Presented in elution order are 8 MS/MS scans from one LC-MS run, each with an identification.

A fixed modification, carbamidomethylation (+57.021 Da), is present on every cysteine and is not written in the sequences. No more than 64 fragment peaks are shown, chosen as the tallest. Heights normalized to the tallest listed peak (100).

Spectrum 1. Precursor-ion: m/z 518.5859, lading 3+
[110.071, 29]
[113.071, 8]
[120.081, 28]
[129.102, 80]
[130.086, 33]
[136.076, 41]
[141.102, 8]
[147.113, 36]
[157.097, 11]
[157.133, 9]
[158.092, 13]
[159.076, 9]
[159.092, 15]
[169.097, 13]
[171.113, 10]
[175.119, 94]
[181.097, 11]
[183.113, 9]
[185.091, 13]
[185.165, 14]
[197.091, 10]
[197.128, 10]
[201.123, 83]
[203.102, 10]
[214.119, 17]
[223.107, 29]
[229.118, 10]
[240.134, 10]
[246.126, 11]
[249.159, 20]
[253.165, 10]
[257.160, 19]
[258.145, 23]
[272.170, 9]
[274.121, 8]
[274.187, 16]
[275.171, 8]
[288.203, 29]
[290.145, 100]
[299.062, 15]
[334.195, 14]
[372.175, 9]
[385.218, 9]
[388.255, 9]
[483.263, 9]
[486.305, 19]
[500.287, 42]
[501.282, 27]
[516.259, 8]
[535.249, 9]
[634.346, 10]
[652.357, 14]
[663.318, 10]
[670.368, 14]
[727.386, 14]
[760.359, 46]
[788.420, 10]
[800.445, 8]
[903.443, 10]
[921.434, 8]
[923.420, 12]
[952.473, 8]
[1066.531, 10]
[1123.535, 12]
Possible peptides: {"DITTGYDSSQPNKK": "99%"}
PTMs: none; Precursor mass error: -0.7 ppm; Source protein: Glucose 1,6-bisphosphate synthase (Pgm2l1, Q8CAA7)
Explained peaks: y1-H2O 129.102, y1-NH3 130.086, Imm-Y 136.076, y1 147.113, a2 201.123, b2 229.118, y4 486.305, y12++ 663.318, y7 788.420, y8 903.443, y9 1066.531, y10 1123.535

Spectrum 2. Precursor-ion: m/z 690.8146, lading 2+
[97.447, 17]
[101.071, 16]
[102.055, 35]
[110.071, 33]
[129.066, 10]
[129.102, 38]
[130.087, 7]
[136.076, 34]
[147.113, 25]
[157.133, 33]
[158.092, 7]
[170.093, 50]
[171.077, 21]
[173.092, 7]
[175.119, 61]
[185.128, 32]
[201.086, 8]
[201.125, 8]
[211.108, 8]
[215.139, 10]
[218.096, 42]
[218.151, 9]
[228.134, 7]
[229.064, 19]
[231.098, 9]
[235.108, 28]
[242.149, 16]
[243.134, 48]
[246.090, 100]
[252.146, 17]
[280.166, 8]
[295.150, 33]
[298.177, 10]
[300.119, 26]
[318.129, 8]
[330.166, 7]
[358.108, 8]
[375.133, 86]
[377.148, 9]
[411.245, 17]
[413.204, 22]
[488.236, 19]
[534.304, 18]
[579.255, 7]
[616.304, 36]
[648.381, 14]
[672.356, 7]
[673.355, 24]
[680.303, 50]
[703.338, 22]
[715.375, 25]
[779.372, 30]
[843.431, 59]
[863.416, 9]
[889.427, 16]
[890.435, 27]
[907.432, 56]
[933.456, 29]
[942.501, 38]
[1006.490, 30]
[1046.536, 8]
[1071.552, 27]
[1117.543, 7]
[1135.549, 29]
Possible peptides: {"NMEVQVTQEM[Oxidation]R": "99%"}
PTMs: oxidation on M10; Precursor mass error: -1.9 ppm; Source protein: C-Jun-amino-terminal kinase-interacting protein 3 (Mapk8ip3, Q9ESN9)
Explained peaks: Imm-Q 101.071, Imm-E 102.055, y1-NH3 158.092, y1 175.119, a2 218.096, b2-NH3 229.064, b2 246.090, b3-NH3 358.108, b3 375.133, y4 579.255, y5-CH4SO 616.304, y5 680.303, y6-CH4SO 715.375, y6 779.372, y7-CH4SO 843.431, y7-H2O 889.427, y7 907.432, y8-CH4SO 942.501, y8 1006.490, y9 1135.549

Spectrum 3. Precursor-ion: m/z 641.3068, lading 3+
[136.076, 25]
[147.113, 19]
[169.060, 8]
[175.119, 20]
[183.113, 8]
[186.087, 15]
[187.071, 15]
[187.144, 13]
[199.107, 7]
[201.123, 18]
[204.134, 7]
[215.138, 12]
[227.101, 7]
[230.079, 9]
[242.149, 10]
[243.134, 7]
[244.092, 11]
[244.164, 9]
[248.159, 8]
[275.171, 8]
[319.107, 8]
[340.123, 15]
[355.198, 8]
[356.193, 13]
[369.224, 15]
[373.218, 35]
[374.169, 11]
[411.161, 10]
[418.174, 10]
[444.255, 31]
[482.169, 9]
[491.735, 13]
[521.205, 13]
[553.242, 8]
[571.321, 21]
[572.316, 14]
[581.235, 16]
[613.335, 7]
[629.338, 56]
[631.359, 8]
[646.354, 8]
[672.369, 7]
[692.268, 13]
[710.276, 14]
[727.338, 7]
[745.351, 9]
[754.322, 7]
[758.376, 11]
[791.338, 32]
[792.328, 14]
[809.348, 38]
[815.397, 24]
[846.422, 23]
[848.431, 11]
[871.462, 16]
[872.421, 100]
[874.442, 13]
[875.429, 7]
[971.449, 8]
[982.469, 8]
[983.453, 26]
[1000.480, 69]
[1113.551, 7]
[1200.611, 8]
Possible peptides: {"EVYM[Oxidation]GNVIQGGEGQAPTR": "99%"}
PTMs: oxidation on M4; Precursor mass error: -0.7 ppm; Source protein: Acetyl-CoA acetyltransferase, mitochondrial (Acat1, Q8QZT1)
Explained peaks: Imm-Y 136.076, int. GE-H2O 169.060, y1 175.119, int. QG 186.087, int. GE 187.071, int. PT 199.107, a2 201.123, int. IQ 242.149, int. GGE 244.092, int. M[Oxidation]GN 319.107, y3-NH3 356.193, y3 373.218, b3-H2O 374.169, int. M[Oxidation]GNV 418.174, y4 444.255, int. YM[Oxidation]GN 482.169, y10-H2O++ 491.735, b4-H2O 521.205, y5 572.316, y6 629.338, b6-H2O 692.268, b6 710.276, b7-CH4SO 745.351, y7 758.376, b7-H2O 791.338, b7-NH3 792.328, b7 809.348, y8 815.397, y9 872.421, y10-H2O 982.469, y10-NH3 983.453, y10 1000.480, y11 1113.551

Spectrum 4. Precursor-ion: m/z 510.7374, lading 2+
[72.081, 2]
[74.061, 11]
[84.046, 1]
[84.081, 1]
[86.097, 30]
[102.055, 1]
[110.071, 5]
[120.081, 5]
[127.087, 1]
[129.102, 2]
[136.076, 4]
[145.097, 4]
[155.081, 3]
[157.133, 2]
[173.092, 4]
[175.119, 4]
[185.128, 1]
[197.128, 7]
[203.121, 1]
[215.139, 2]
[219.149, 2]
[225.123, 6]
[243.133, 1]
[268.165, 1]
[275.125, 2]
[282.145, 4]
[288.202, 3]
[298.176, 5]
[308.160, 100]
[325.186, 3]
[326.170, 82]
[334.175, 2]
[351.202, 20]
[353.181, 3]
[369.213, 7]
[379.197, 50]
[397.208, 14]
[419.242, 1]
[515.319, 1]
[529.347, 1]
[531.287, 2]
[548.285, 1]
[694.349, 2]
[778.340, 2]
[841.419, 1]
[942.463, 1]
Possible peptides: {"ELDDELMR": "90%"}
PTMs: none; Precursor mass error: +0.9 ppm; Source protein: Ketimine reductase mu-crystallin (Crym, O54983)
Explained peaks: Imm-E-H2O 84.046, Imm-L/I 86.097, a1 102.055, y1 175.119, a2 215.139, b2-H2O 225.123, b2 243.133, y3 419.242, y4 548.285, y6 778.340

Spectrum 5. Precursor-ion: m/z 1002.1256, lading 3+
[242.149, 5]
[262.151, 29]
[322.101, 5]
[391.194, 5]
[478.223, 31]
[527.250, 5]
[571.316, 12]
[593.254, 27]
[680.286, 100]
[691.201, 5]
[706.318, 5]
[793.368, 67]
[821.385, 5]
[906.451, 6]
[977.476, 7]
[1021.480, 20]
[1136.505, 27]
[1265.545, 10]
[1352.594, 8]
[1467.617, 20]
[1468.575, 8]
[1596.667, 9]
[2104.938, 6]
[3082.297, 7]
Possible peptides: {"LSTSSLSSTGSSSLLEDSEDDLLSDSESR": "90%"}
PTMs: none; Precursor mass error: +0.7 ppm; Source protein: Inositol-trisphosphate 3-kinase A (Itpka, Q8R071)
Explained peaks: y2 262.151, y3 391.194, y4 478.223, b6-H2O 571.316, y5 593.254, y6 680.286, y7 793.368, y8 906.451, y9 1021.480, y10 1136.505, y11 1265.545, y12 1352.594, y13 1467.617, y14 1596.667

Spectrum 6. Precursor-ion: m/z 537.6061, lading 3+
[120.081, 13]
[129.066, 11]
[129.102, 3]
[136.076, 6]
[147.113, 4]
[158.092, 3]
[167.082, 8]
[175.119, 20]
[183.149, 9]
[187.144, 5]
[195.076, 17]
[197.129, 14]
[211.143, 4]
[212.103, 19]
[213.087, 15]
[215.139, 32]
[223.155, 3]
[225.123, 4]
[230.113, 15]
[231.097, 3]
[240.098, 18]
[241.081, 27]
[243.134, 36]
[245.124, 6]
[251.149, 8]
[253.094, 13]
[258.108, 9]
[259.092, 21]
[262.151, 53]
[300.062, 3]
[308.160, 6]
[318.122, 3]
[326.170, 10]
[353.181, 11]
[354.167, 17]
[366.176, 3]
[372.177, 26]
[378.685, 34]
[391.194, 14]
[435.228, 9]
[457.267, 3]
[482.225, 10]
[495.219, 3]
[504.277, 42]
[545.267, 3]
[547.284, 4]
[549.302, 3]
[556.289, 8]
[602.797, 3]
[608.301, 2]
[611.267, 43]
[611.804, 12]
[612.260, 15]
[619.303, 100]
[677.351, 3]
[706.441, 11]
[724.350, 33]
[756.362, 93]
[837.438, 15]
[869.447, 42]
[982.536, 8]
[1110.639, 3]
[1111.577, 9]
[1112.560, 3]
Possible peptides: {"QELEEILHDLESR": "99%"}
PTMs: none; Precursor mass error: +1.1 ppm; Source protein: Myosin-10 (Myh10, Q61879)
Explained peaks: y1-NH3 158.092, y1 175.119, int. EL-CO 215.139, int. LH-CO 223.155, int. EL-H2O 225.123, a2 230.113, int. EE-CO 231.097, b2-H2O 240.098, b2-NH3 241.081, int. EL 243.134, y2-NH3 245.124, int. LH 251.149, int. HD 253.094, b2 258.108, int. EE 259.092, y2 262.151, b3-H2O 353.181, b3-NH3 354.167, int. LHD 366.176, int. ELE 372.177, y6++ 378.685, y3 391.194, y7++ 435.228, b4-H2O 482.225, int. HDLE 495.219, y4 504.277, b9-H2O++ 545.267, y9-H2O++ 547.284, y9++ 556.289, b5-H2O 611.267, y10-H2O++ 611.804, y5 619.303, y11++ 677.351, b6-H2O 724.350, y6 756.362, b7-H2O 837.438, y7 869.447, y8 982.536, y9 1111.577

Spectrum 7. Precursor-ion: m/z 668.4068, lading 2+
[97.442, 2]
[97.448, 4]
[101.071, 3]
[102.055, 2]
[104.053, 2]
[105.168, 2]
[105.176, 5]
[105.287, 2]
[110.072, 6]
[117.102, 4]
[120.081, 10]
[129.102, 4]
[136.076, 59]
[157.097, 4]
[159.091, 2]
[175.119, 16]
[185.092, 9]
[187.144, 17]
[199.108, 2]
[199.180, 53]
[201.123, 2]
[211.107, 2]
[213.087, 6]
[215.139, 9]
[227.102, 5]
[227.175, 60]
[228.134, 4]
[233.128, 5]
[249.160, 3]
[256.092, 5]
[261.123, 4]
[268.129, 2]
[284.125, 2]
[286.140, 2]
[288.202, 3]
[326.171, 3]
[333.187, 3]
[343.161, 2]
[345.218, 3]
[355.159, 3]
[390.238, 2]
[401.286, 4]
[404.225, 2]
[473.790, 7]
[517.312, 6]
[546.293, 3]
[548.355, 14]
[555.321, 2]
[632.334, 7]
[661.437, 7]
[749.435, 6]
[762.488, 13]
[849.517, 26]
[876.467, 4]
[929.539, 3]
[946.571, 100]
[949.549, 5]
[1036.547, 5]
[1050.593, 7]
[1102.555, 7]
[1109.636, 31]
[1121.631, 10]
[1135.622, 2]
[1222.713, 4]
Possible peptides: {"ILYPSTLFLLR": "99%"}
PTMs: none; Precursor mass error: +2.1 ppm; Source protein: Serine/threonine-protein phosphatase 2B catalytic subunit beta isoform (Ppp3cb, P48453)
Explained peaks: Imm-F 120.081, Imm-Y 136.076, int. PS-CO 157.097, y1 175.119, int. PS 185.092, int. TL-CO 187.144, a2 199.180, int. TL 215.139, b2 227.175, int. YP-CO 233.128, int. YP 261.123, int. PST-H2O 268.129, int. PST 286.140, y2 288.202, b3 390.238, y3 401.286, y8++ 473.790, int. PSTLF 546.293, y4 548.355, y9++ 555.321, y5 661.437, y6 762.488, y7 849.517, y8-NH3 929.539, y8 946.571, y9 1109.636, y10 1222.713

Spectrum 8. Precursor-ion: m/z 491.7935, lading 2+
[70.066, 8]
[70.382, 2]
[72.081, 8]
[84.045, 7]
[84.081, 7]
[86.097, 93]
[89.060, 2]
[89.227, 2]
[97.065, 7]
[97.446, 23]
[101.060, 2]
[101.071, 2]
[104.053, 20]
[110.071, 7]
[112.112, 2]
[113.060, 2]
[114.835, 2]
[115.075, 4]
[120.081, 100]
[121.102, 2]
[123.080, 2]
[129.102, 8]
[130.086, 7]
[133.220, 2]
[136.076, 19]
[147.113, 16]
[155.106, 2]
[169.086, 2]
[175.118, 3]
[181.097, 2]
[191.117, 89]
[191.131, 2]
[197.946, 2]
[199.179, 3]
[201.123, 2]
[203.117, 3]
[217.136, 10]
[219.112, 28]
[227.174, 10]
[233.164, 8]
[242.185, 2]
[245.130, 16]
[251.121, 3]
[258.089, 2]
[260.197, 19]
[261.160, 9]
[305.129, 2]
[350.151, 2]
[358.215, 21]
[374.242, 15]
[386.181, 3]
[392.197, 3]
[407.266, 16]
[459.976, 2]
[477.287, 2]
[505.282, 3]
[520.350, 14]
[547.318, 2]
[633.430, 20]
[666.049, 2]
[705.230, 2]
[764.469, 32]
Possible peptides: {"AFMLLFLK": "99%"}
PTMs: none; Precursor mass error: +0.3 ppm; Source protein: Neurobeachin (Nbea, Q9EPN1)
Explained peaks: Imm-K-NH3 84.081, Imm-L/I 86.097, Imm-M 104.053, Imm-F 120.081, y1-H2O 129.102, y1-NH3 130.086, y1 147.113, a2 191.117, int. LL-CO 199.179, int. ML-CO 217.136, b2 219.112, int. LL 227.174, int. LF-CO 233.164, y2-H2O 242.185, int. ML 245.130, y2 260.197, int. LF 261.160, b3 350.151, int. MLL 358.215, int. LLF 374.242, int. FML 392.197, y3 407.266, int. FMLL 505.282, y4 520.350, y5 633.430, y6 764.469

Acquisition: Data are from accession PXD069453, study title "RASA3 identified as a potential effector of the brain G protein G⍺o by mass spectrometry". The analysed material came from Mus musculus. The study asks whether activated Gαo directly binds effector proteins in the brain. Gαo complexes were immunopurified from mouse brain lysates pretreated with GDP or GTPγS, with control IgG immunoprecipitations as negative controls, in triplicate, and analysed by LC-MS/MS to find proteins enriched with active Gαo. Whole brain lysate pretreated with GDP or GTPγS; anti-Gαo or control IgG crosslinked-bead IP; short SDS-PAGE gel plug, in-gel trypsin digestion; nanoACQUITY UPLC C18, Q Exactive Plus DDA HCD. Sample details: material: whole brain lysate immunoprecipitate; treatment: anti-Gαo IP, GTPγS; dose: 100 µM nucleotide; extract: gel plug in-gel tryptic digest. Digestion was done with trypsin. Acquisition details: instrument Q Exactive Plus, fragmentation HCD.